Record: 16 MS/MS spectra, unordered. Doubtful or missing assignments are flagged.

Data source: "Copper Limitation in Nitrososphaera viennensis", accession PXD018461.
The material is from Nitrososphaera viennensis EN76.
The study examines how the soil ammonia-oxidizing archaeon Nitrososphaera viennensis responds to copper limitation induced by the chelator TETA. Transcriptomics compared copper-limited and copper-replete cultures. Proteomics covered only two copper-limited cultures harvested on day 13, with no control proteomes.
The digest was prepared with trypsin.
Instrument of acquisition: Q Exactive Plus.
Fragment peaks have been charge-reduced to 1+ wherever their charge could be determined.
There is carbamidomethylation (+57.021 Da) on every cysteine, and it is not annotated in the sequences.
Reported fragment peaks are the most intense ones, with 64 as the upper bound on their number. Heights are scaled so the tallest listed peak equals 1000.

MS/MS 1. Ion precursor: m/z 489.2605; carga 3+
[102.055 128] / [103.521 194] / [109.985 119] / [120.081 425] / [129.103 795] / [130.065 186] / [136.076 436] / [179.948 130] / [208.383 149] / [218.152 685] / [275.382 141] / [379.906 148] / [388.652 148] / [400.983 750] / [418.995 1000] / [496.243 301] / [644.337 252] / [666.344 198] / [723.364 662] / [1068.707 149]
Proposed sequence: VKWTEVGGLYDAK, 90%
Ion assignments:
[102.055 128] E immonium / [103.521 194] unknown / [109.985 119] unknown / [120.081 425] unknown / [129.103 795] y1-H2O / [130.065 186] unknown / [136.076 436] Y immonium / [179.948 130] unknown / [208.383 149] unknown / [218.152 685] y2 / [275.382 141] unknown / [379.906 148] unknown / [388.652 148] unknown / [400.983 750] unknown / [418.995 1000] unknown / [496.243 301] y4 / [644.337 252] b5 / [666.344 198] y6 / [723.364 662] y7 / [1068.707 149] unknown

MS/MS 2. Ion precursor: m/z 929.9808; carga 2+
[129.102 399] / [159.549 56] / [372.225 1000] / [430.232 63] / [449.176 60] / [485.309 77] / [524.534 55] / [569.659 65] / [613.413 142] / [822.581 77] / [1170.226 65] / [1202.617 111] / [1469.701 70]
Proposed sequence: ATKEEVDSEAWKLPAGK, 90%
Ion assignments:
[129.102 399] y1-H2O / [159.549 56] unknown / [372.225 1000] y4 / [430.232 63] b4 / [449.176 60] unknown / [485.309 77] y5 / [524.534 55] unknown / [569.659 65] unknown / [613.413 142] y6 / [822.581 77] unknown / [1170.226 65] unknown / [1202.617 111] unknown / [1469.701 70] b13-H2O

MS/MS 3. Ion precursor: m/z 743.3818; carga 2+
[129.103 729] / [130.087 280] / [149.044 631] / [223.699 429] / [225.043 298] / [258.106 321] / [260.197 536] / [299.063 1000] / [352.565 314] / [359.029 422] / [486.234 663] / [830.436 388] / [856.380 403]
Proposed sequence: KGGGGEPSGELADAIK, 60%
Ion assignments:
[129.103 729] y1-H2O / [130.087 280] y1-NH3 / [149.044 631] unknown / [223.699 429] unknown / [225.043 298] unknown / [258.106 321] unknown / [260.197 536] y2 / [299.063 1000] unknown / [352.565 314] unknown / [359.029 422] unknown / [486.234 663] b6 / [830.436 388] unknown / [856.380 403] b10

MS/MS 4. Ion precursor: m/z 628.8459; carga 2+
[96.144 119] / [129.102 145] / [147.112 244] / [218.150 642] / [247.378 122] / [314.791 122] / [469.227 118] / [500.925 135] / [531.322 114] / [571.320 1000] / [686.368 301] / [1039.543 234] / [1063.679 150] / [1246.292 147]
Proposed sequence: VRLSDPEIEAK, 90%
Ion assignments:
[96.144 119] unknown / [129.102 145] y1-H2O / [147.112 244] y1 / [218.150 642] y2 / [247.378 122] unknown / [314.791 122] unknown / [469.227 118] int. PEIE / [500.925 135] unknown / [531.322 114] unknown / [571.320 1000] b5 / [686.368 301] y6 / [1039.543 234] b9 / [1063.679 150] unknown / [1246.292 147] unknown

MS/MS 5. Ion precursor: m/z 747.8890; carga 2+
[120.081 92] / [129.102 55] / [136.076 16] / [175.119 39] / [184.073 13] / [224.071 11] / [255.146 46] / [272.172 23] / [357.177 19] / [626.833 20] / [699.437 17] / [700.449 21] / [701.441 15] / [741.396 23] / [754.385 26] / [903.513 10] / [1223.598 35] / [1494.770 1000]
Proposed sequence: IENIRDATFYPR, 90%
Ion assignments:
[120.081 92] F immonium / [129.102 55] unknown / [136.076 16] Y immonium / [175.119 39] y1 / [184.073 13] unknown / [224.071 11] unknown / [255.146 46] y2-NH3 / [272.172 23] y2 / [357.177 19] b3 / [626.833 20] y10 2+ / [699.437 17] unknown / [700.449 21] unknown / [701.441 15] unknown / [741.396 23] b6 / [754.385 26] y6 / [903.513 10] unknown / [1223.598 35] b10 / [1494.770 1000] p

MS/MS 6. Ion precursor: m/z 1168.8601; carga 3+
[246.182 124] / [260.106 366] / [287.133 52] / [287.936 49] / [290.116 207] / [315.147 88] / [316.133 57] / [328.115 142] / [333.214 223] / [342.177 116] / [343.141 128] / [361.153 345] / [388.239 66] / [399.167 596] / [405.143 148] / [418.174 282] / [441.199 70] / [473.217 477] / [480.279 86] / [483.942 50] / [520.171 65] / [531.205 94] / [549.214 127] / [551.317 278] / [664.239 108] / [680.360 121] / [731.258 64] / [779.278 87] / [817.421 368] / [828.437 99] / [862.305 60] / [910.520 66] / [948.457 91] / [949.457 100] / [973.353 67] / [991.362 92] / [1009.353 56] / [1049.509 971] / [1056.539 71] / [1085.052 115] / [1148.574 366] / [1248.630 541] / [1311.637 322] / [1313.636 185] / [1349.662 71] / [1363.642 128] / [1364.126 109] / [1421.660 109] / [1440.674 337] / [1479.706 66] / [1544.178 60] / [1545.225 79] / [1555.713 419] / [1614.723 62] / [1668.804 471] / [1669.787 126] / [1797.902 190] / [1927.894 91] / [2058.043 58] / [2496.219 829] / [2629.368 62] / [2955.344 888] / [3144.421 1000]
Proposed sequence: AGMTGMDDTEPDDIKMKLDEYVTMHEAFSVK, 99%
Ion assignments:
[246.182 124] y2 / [260.106 366] b3 / [287.133 52] unknown / [287.936 49] unknown / [290.116 207] int. GMT / [315.147 88] unknown / [316.133 57] unknown / [328.115 142] int. PDD / [333.214 223] y3 / [342.177 116] unknown / [343.141 128] b4-H2O / [361.153 345] b4 / [388.239 66] int. KMK / [399.167 596] unknown / [405.143 148] int. TGMD / [418.174 282] b5 / [441.199 70] int. PDDI / [473.217 477] unknown / [480.279 86] y4 / [483.942 50] unknown / [520.171 65] unknown / [531.205 94] b6-H2O / [549.214 127] b6 / [551.317 278] y5 / [664.239 108] b7 / [680.360 121] y6 / [731.258 64] unknown / [779.278 87] b8 / [817.421 368] y7 / [828.437 99] unknown / [862.305 60] b9-H2O / [910.520 66] unknown / [948.457 91] y8 / [949.457 100] y8 isotope / [973.353 67] unknown / [991.362 92] b10-H2O / [1009.353 56] b10 / [1049.509 971] y9 / [1056.539 71] unknown / [1085.052 115] y18 2+ / [1148.574 366] y10 / [1248.630 541] y21 2+ / [1311.637 322] y11 / [1313.636 185] unknown / [1349.662 71] unknown / [1363.642 128] y23 2+ / [1364.126 109] unknown / [1421.660 109] unknown / [1440.674 337] y12 / [1479.706 66] unknown / [1544.178 60] y26 2+ / [1545.225 79] unknown / [1555.713 419] y13 / [1614.723 62] y28-NH3 2+ / [1668.804 471] y14 / [1669.787 126] unknown / [1797.902 190] unknown / [1927.894 91] y16 / [2058.043 58] unknown / [2496.219 829] y21 / [2629.368 62] unknown / [2955.344 888] unknown / [3144.421 1000] y27

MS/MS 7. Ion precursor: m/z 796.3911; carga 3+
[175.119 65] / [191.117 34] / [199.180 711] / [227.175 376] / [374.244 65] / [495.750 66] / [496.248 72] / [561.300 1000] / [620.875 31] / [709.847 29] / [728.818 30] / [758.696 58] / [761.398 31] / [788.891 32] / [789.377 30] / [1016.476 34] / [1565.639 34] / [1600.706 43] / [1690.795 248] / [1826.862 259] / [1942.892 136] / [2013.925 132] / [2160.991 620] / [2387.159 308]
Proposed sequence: IIFADHNGTEIADSARDPSTTR, 90%
Ion assignments:
[175.119 65] y1 / [191.117 34] unknown / [199.180 711] a2 / [227.175 376] b2 / [374.244 65] b3 / [495.750 66] y9 2+ / [496.248 72] y9 2+ isotope / [561.300 1000] y5 / [620.875 31] unknown / [709.847 29] y13 2+ / [728.818 30] unknown / [758.696 58] y21 3+ / [761.398 31] unknown / [788.891 32] y15 2+ / [789.377 30] unknown / [1016.476 34] unknown / [1565.639 34] unknown / [1600.706 43] unknown / [1690.795 248] y16 / [1826.862 259] b17 / [1942.892 136] y18 / [2013.925 132] y19 / [2160.991 620] y20 / [2387.159 308] p

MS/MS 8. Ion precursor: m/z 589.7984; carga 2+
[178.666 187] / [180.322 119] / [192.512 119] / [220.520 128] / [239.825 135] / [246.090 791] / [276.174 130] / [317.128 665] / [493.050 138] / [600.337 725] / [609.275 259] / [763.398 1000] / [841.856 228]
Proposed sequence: MNAVYPVADAK, 90%
Ion assignments:
[178.666 187] unknown / [180.322 119] unknown / [192.512 119] unknown / [220.520 128] unknown / [239.825 135] unknown / [246.090 791] b2 / [276.174 130] unknown / [317.128 665] b3 / [493.050 138] unknown / [600.337 725] y6 / [609.275 259] unknown / [763.398 1000] y7 / [841.856 228] unknown

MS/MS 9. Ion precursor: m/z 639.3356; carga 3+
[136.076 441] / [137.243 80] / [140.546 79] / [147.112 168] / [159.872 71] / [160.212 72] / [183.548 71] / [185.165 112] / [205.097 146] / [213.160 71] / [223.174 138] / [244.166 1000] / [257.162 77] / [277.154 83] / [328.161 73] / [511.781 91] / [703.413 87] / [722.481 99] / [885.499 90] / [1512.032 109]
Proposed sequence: FGAKVDEFHDGLTIAAPK, 90%
Ion assignments:
[136.076 441] unknown / [137.243 80] unknown / [140.546 79] unknown / [147.112 168] y1 / [159.872 71] unknown / [160.212 72] unknown / [183.548 71] unknown / [185.165 112] unknown / [205.097 146] b2 / [213.160 71] unknown / [223.174 138] unknown / [244.166 1000] y2 / [257.162 77] int. GAK / [277.154 83] unknown / [328.161 73] unknown / [511.781 91] y10 2+ / [703.413 87] unknown / [722.481 99] unknown / [885.499 90] y9 / [1512.032 109] unknown

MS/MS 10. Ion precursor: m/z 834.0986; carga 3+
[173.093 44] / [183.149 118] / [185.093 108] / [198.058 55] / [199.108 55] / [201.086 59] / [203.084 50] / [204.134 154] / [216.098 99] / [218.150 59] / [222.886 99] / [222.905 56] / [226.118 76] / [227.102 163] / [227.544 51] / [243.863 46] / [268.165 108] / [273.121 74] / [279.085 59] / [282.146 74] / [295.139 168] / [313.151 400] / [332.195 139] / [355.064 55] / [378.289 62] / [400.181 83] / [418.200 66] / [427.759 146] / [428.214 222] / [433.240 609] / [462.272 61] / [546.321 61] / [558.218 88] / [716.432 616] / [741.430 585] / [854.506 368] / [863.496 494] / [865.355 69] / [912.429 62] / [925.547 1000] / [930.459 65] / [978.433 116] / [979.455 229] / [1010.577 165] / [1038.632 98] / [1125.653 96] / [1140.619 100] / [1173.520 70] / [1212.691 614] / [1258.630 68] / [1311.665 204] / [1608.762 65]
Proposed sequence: RTAAELVLALSSPTTASAASSSPSQP, 90%
Ion assignments:
[173.093 44] int. TA / [183.149 118] unknown / [185.093 108] int. SP / [198.058 55] unknown / [199.108 55] int. PT / [201.086 59] int. AE / [203.084 50] unknown / [204.134 154] unknown / [216.098 99] int. SQ / [218.150 59] unknown / [222.886 99] unknown / [222.905 56] unknown / [226.118 76] y2-H2O / [227.102 163] y2-NH3 / [227.544 51] unknown / [243.863 46] unknown / [268.165 108] unknown / [273.121 74] unknown / [279.085 59] unknown / [282.146 74] unknown / [295.139 168] unknown / [313.151 400] y3-H2O / [332.195 139] unknown / [355.064 55] unknown / [378.289 62] unknown / [400.181 83] int. SPSQ / [418.200 66] unknown / [427.759 146] b8 2+ / [428.214 222] y4 / [433.240 609] unknown / [462.272 61] unknown / [546.321 61] unknown / [558.218 88] unknown / [716.432 616] unknown / [741.430 585] b7 / [854.506 368] b8 / [863.496 494] unknown / [865.355 69] unknown / [912.429 62] unknown / [925.547 1000] b9 / [930.459 65] unknown / [978.433 116] unknown / [979.455 229] unknown / [1010.577 165] unknown / [1038.632 98] b10 / [1125.653 96] b11 / [1140.619 100] unknown / [1173.520 70] unknown / [1212.691 614] b12 / [1258.630 68] unknown / [1311.665 204] unknown / [1608.762 65] unknown

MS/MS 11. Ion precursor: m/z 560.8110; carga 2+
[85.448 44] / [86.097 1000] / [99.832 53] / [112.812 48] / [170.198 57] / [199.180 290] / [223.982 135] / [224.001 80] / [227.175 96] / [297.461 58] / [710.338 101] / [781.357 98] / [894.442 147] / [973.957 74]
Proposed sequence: LLLADSWFR, 90%
Ion assignments:
[85.448 44] unknown / [86.097 1000] L/I immonium / [99.832 53] unknown / [112.812 48] unknown / [170.198 57] unknown / [199.180 290] a2 / [223.982 135] unknown / [224.001 80] unknown / [227.175 96] b2 / [297.461 58] unknown / [710.338 101] y5 / [781.357 98] y6 / [894.442 147] y7 / [973.957 74] unknown

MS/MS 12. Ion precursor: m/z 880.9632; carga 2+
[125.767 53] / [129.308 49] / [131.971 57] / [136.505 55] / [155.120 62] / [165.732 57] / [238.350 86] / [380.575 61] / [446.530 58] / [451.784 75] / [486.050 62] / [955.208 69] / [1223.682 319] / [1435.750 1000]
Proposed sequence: PIDPDFPRNHQVIGR, 60%
Ion assignments:
[125.767 53] unknown / [129.308 49] unknown / [131.971 57] unknown / [136.505 55] unknown / [155.120 62] unknown / [165.732 57] unknown / [238.350 86] unknown / [380.575 61] unknown / [446.530 58] unknown / [451.784 75] unknown / [486.050 62] unknown / [955.208 69] unknown / [1223.682 319] y10 / [1435.750 1000] y12

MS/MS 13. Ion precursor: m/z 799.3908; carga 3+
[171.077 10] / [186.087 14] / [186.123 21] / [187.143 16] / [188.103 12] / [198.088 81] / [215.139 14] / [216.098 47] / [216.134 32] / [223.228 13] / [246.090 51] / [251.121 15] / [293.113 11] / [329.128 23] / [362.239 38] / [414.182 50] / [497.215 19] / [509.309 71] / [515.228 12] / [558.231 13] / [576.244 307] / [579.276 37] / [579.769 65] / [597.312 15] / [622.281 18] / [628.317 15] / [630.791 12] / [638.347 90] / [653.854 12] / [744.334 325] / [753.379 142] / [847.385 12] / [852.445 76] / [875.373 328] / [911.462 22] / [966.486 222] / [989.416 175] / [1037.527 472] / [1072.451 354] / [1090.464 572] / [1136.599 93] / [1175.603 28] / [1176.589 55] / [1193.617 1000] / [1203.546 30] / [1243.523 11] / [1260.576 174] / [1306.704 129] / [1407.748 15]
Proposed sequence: KGDSGMPAMNTIGVANVDEFSKK, 99%
Ion assignments:
[171.077 10] unknown / [186.087 14] int. AN / [186.123 21] b2 / [187.143 16] int. TI-CO / [188.103 12] int. NT-CO / [198.088 81] int. NT-H2O / [215.139 14] int. TI / [216.098 47] int. NT / [216.134 32] int. SK / [223.228 13] unknown / [246.090 51] int. MN / [251.121 15] unknown / [293.113 11] unknown / [329.128 23] unknown / [362.239 38] y3 / [414.182 50] int. PAMN / [497.215 19] unknown / [509.309 71] y4 / [515.228 12] int. PAMNT / [558.231 13] b6-H2O / [576.244 307] b6 / [579.276 37] unknown / [579.769 65] unknown / [597.312 15] y11 2+ / [622.281 18] b13-NH3 2+ / [628.317 15] int. PAMNTI / [630.791 12] b13 2+ / [638.347 90] y5 / [653.854 12] y12 2+ / [744.334 325] b8 / [753.379 142] y6 / [847.385 12] a9 / [852.445 76] y7 / [875.373 328] b9 / [911.462 22] unknown / [966.486 222] y8 / [989.416 175] b10 / [1037.527 472] y9 / [1072.451 354] b11-H2O / [1090.464 572] b11 / [1136.599 93] y10 / [1175.603 28] y11-H2O / [1176.589 55] y11-NH3 / [1193.617 1000] y11 / [1203.546 30] b12 / [1243.523 11] unknown / [1260.576 174] b13 / [1306.704 129] y12 / [1407.748 15] y13

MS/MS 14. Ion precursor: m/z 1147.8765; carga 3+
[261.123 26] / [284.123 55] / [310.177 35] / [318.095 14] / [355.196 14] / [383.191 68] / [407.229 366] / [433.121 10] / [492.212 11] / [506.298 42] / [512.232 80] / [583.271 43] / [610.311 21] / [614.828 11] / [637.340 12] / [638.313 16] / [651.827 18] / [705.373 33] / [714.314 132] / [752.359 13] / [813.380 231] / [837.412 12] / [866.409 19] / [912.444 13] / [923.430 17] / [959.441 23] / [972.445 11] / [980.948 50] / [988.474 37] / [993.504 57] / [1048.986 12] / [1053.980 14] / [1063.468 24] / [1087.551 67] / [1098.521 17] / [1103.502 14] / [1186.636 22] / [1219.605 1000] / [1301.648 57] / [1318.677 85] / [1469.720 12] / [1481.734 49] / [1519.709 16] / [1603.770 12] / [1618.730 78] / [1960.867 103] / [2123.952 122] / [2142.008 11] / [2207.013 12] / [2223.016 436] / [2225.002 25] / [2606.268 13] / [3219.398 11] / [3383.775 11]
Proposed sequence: KYRQEGPEVVDSDDLNDYVPEGVEAMVPYK, 99%
Ion assignments:
[261.123 26] int. PY / [284.123 55] int. EGP / [310.177 35] y2 / [318.095 14] int. DSD / [355.196 14] unknown / [383.191 68] int. GPEV / [407.229 366] y3 / [433.121 10] int. DSDD / [492.212 11] int. NDYV / [506.298 42] y4 / [512.232 80] int. PEGVE / [583.271 43] int. PEGVEA / [610.311 21] y11 2+ / [614.828 11] unknown / [637.340 12] y5 / [638.313 16] unknown / [651.827 18] unknown / [705.373 33] b5 / [714.314 132] unknown / [752.359 13] b13 2+ / [813.380 231] unknown / [837.412 12] y7 / [866.409 19] b15 2+ / [912.444 13] y16 2+ / [923.430 17] b16 2+ / [959.441 23] unknown / [972.445 11] b17-NH3 2+ / [980.948 50] b17 2+ / [988.474 37] b8 / [993.504 57] y9 / [1048.986 12] unknown / [1053.980 14] b18-NH3 2+ / [1063.468 24] unknown / [1087.551 67] b9 / [1098.521 17] unknown / [1103.502 14] b19-NH3 2+ / [1186.636 22] b10 / [1219.605 1000] y11 / [1301.648 57] b11 / [1318.677 85] y12 / [1469.720 12] unknown / [1481.734 49] y13 / [1519.709 16] unknown / [1603.770 12] unknown / [1618.730 78] b14 / [1960.867 103] b17 / [2123.952 122] b18 / [2142.008 11] unknown / [2207.013 12] unknown / [2223.016 436] b19 / [2225.002 25] unknown / [2606.268 13] unknown / [3219.398 11] unknown / [3383.775 11] unknown

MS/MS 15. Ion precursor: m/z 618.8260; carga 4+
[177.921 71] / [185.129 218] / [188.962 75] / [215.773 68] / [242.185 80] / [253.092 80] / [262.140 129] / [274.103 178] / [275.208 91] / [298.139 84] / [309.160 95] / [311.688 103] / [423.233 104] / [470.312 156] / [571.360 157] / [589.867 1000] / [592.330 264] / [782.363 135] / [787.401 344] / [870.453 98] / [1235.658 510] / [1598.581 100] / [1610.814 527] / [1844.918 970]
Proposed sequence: IADSLKPAILQHGVMKESEYDK, 60%
Ion assignments:
[177.921 71] unknown / [185.129 218] b2 / [188.962 75] unknown / [215.773 68] unknown / [242.185 80] unknown / [253.092 80] unknown / [262.140 129] y2 / [274.103 178] int. ADS / [275.208 91] unknown / [298.139 84] unknown / [309.160 95] unknown / [311.688 103] unknown / [423.233 104] unknown / [470.312 156] unknown / [571.360 157] unknown / [589.867 1000] unknown / [592.330 264] unknown / [782.363 135] y13 2+ / [787.401 344] unknown / [870.453 98] unknown / [1235.658 510] unknown / [1598.581 100] unknown / [1610.814 527] unknown / [1844.918 970] y16

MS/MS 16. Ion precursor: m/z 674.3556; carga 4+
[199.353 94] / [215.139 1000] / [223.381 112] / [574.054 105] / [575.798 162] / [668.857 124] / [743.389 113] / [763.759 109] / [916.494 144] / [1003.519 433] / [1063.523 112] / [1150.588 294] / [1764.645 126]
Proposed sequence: EIAVEKELVEAFSVFSGEQKDLAR, 60%
Ion assignments:
[199.353 94] unknown / [215.139 1000] a2 / [223.381 112] unknown / [574.054 105] unknown / [575.798 162] y10 2+ / [668.857 124] unknown / [743.389 113] unknown / [763.759 109] unknown / [916.494 144] y8 / [1003.519 433] y9 / [1063.523 112] unknown / [1150.588 294] y10 / [1764.645 126] unknown